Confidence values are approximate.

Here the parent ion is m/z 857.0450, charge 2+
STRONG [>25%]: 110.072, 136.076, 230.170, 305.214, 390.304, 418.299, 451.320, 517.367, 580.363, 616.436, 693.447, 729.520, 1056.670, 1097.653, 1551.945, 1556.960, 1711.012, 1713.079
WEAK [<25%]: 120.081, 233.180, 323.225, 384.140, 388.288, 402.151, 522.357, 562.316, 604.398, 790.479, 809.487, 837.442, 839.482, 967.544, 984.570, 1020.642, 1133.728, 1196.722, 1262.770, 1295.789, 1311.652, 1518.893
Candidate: [TMTpro]-IVVLQYLEK[TMTpro]
Assignment confidence: 99%
Modified residues: a TMTpro tag on the N-terminus and a TMTpro tag on K9; Elemental formula: C69[13C]14H139N13[15N]4O20; Theoretical neutral mass: 1712.0733 Da; Precursor error: +1.2 ppm; Intensity explained: 65%; Bond coverage: 7 of 8; From protein: Alpha-2-macroglobulin-like protein 1 (LOC103063139, A0A9F5J6T7); Organism: Python bivittatus; Peptide ends: one end was not made by the enzyme
What each peak is:
m/z 451.320: y1
m/z 580.363: y2
m/z 693.447: y3
m/z 984.570: y5
m/z 1097.653: y6
m/z 1196.722: y7
m/z 1295.789: y8
m/z 418.299: b1
m/z 517.367: b2
m/z 616.436: b3
m/z 729.520: b4
m/z 1020.642: b6
m/z 1133.728: b7
m/z 1262.770: b8
m/z 839.482: y4-NH3
m/z 967.544: y5-NH3
m/z 390.304: a1
m/z 1713.079: prec
m/z 136.076: Imm-Y
m/z 305.214: intact tag

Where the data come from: Organism of origin: Python bivittatus. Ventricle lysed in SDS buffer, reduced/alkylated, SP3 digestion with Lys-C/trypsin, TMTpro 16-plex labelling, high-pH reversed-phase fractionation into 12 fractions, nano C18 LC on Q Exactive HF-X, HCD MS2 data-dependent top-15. Sample details: material: heart ventricle tissue; mixed: pooled feeding timepoints (TMT multiplex). The peptides come from proteins digested with trypsin. Analysis was carried out on Q Exactive HF-X. These are deconvoluted peaks, so an ion of higher charge, the precursor included, can appear at its 1+ m/z.